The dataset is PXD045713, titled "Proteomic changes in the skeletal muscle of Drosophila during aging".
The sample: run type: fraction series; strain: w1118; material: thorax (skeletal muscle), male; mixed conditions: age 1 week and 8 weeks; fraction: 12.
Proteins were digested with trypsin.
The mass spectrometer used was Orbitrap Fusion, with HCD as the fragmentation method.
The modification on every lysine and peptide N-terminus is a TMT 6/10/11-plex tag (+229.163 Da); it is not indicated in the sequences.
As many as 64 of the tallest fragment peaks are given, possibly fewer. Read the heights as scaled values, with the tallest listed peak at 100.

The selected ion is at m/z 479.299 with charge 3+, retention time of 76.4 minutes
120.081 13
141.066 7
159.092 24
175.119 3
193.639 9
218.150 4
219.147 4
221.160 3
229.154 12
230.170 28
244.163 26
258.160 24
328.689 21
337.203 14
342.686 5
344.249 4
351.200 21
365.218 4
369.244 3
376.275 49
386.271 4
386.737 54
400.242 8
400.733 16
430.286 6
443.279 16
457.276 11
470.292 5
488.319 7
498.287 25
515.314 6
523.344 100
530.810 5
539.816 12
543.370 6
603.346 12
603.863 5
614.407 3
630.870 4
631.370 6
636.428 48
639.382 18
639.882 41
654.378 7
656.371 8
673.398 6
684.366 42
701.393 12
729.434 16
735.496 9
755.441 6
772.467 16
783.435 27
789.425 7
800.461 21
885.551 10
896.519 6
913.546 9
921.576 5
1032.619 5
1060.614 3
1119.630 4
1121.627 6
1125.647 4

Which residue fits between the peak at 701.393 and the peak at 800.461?
Delta = 99.068; match: valine (V) (residue mass 99.068).

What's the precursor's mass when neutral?
M = (m/z − 1.00728) × 3 = 1434.875 Da.

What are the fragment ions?
y1 +K = 376.275; y2 +F = 523.344; y3 +I = 636.428; y4 +V = 735.496; y5 +W = 921.576; b1 +R = 386.271; b1++ = 193.639; b2 +E = 515.314; b2++ = 258.160; b3 +W = 701.393; b3++ = 351.200; b4 +V = 800.461; b4++ = 400.733; b5 +I = 913.546; b5++ = 457.276; b6 +F = 1060.614; b6++ = 530.810; b2-NH3 = 498.287; b3-NH3 = 684.366; b3-NH3++ = 342.686; b4-NH3 = 783.435; b5-NH3 = 896.519; a3 = 673.398; a4 = 772.467; a5 = 885.551; a6 = 1032.619; immonium F = 120.081; immonium W = 159.092; intact tag = 230.170

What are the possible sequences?
REWVIFK
ID confidence: confident, 99%